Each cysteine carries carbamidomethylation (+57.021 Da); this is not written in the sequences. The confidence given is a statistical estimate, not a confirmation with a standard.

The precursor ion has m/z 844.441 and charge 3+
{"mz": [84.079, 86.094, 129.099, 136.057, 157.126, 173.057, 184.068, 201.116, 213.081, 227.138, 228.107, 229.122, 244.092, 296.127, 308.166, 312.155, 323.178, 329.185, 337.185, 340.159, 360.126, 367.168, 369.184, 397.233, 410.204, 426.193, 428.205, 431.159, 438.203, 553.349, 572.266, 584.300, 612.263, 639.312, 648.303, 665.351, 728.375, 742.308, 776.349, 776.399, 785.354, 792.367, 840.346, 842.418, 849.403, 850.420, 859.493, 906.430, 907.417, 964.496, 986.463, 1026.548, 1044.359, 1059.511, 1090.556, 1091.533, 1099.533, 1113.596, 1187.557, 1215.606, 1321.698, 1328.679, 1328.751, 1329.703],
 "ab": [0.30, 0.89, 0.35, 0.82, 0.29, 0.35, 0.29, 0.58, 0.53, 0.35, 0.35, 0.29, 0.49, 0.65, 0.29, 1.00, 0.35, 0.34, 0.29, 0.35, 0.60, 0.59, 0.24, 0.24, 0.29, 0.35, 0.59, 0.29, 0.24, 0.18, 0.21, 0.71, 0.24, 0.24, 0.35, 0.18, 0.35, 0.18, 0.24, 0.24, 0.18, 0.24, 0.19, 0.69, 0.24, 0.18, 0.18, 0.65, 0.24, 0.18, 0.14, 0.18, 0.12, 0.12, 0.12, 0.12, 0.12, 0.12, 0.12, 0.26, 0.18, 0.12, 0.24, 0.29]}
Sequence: GADLANSFKPDVIIALGGGSPM[Oxidation]DAAK
Posterior probability: 90%
Modifications: oxidation on M22; Elemental formula: C110H179N29O37S; Bond coverage: 10 of 25; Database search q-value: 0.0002; Observed mass: 2530.301 Da
Fragment assignments: 84.079 (imm(K-NH3)); 86.094 (imm(L/I)); 129.099 (y1-H2O); 201.116 (y2-NH3); 244.092 (b3); 312.155 (int. PDV); 360.126 (int. PM[Oxidation]D); 410.204 (b5-H2O); 428.205 (b5); 431.159 (int. PM[Oxidation]DA); 584.300 (y6-CH4SO); 612.263 (b7-NH3); 648.303 (y6); 776.349 (b8); 792.367 (y8); 849.403 (y9); 850.420 (y9 isotope); 906.430 (y10); 1090.556 (y12); 1099.533 (b11-NH3); 1215.606 (b12); 1328.679 (b13)

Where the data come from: The proteins underwent trypsin digestion.